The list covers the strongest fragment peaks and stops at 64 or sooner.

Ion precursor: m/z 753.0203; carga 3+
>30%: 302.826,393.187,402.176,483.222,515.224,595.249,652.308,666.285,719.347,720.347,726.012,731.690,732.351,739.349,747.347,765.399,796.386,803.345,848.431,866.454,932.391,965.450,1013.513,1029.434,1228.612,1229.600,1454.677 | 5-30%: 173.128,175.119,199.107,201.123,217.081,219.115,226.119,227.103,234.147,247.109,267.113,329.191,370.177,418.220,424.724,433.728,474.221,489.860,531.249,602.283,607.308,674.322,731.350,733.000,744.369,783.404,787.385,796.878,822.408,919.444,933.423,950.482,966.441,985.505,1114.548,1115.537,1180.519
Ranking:
* SRGFGFITFTNPEHASDAM(+15.99)R, probability 0.99
Formula: C98H145N29O31S
Cleavages seen: 12 of 19
Protein: RNA-binding protein 3 (Rbm3, O89086)
Residues: 46-65
Species: Mus musculus
Neutral mass: 2256.039 Da
Identified fragments: 175.119 -> y1 +R; 393.187 -> y3 +AM(+15.99); 595.249 -> y5 +SD; 666.285 -> y6 +A; 803.345 -> y7 +H; 402.176 -> y7^2; 932.391 -> y8 +E; 1029.434 -> y9 +P; 515.224 -> y9^2; 652.308 -> b6; 765.399 -> b7 +I; 866.454 -> b8 +T; 433.728 -> b8^2; 1013.513 -> b9 +F; 1114.548 -> b10 +T; 1228.612 -> b11 +N; 796.386 -> b14^2 +PEH; 329.191 -> y3-CH4SO; 531.249 -> y5-CH4SO; 602.283 -> y6-CH4SO; 739.349 -> y7-CH4SO; 370.177 -> y7-CH4SO^2; 483.222 -> y9-CH4SO^2; 848.431 -> b8-H2O; 424.724 -> b8-H2O^2; 719.347 -> b13-NH3^2; 787.385 -> b14-H2O^2; 731.690 -> p-CH4SO^3; 747.347 -> p-NH3^3; 199.107 -> int. PE-CO; 227.103 -> int. PE; 418.220 -> int. RGFG

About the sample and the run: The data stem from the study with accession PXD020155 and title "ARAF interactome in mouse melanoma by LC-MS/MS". The origin of the sample is Mus musculus. Sample details: strain: NRAS-mutated mouse melanoma cells; material: cultured melanoma cells; medium: HAM F-12 with 10% fetal bovine serum; extract: anti-ARAF immunoprecipitation, on-bead tryptic digest. Protease used: trypsin. Instrument: Q Exactive HF-X, HCD.